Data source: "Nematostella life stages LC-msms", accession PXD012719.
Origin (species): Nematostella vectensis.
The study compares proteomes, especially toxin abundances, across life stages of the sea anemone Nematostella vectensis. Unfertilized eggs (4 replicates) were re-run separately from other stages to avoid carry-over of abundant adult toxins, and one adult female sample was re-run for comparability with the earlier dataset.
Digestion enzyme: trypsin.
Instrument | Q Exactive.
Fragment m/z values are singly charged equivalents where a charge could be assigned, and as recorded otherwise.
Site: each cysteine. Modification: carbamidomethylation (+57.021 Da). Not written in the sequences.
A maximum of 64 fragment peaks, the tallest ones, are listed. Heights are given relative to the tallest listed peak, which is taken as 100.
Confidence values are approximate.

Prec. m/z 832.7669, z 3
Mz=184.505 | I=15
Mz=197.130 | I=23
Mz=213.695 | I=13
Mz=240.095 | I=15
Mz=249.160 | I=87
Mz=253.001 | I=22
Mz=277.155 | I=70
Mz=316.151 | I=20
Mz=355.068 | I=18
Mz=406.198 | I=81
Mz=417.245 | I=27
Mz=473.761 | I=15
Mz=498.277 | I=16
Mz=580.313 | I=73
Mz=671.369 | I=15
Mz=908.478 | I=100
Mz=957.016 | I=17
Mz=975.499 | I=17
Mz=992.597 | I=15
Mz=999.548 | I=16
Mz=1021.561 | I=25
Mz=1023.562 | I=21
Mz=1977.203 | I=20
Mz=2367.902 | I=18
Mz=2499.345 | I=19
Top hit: LYELPVVMAAMEQLSQIYGNVK 90%
Molecular formula: C113H182N26O33S2
Bonds covered: 6 of 21
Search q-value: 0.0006
Protein's organism: Nematostella vectensis
Precursor neutral mass: 2495.279 Da
Residues the ladder does not order: L1-Y2, L4-Q13, S15-I17, G19-K22
Fragment annotation: 197.130 [int PV] | 249.160 [a2] | 277.155 [b2] | 406.198 [b3] | 417.245 [y4] | 498.277 [int PVVMA] | 580.313 [y5] | 908.478 [y8] | 1021.561 [y9]